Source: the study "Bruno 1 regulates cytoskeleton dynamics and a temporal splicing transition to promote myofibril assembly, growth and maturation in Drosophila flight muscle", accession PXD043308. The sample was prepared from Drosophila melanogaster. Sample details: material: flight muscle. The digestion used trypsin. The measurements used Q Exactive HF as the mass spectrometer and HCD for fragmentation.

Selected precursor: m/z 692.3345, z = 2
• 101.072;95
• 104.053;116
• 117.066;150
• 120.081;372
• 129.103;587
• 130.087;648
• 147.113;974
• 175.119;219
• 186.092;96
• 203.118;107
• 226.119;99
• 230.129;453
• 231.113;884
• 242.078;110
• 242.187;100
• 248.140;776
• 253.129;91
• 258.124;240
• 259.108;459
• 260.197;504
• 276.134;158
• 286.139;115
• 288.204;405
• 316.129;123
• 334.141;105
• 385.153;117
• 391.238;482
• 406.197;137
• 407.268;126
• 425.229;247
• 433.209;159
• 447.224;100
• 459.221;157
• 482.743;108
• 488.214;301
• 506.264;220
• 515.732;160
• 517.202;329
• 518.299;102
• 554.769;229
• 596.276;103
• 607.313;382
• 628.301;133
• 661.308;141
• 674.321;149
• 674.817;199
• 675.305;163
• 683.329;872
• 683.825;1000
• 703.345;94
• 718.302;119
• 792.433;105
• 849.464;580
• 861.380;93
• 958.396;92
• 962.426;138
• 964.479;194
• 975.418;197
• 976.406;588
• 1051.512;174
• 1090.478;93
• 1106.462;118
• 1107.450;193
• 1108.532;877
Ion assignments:
101.072  a1
104.053  imm M
120.081  imm F
129.103  y1-H2O
130.087  y1-NH3
147.113  y1
242.187  y2-H2O
248.140  a2
258.124  b2-H2O
259.108  b2-NH3
260.197  y2
276.134  b2
316.129  b3-NH3
391.238  y3
425.229  y7 2+
459.221  internal-DGK[+57.0215]T
482.743  y8 2+
488.214  b9-H2O 2+
506.264  y4
517.202  b5-H2O
554.769  y10 2+
607.313  y5
628.301  y11 2+
683.329  prec-H2O 2+
683.825  prec-NH3 2+
792.433  y6
861.380  b8-NH3
964.479  y8
975.418  b9-H2O
976.406  b9-NH3
1051.512  y9
1106.462  b10-H2O
1107.450  b10-NH3
1108.532  y10
Assignment: QFGSDGK[+57.0215]TDMLK (confidence 90%)
Elemental formula: C58H94N16O21S
Mass error: +3.2 ppm
Intensity explained: 68%
Bonds covered: 11 of 11
Protein match: ATP synthase-coupling factor 6, mitochondrial (ATPsynCF6, Q24407)
Position in protein: 76-87
Neutral mass: 1382.654 Da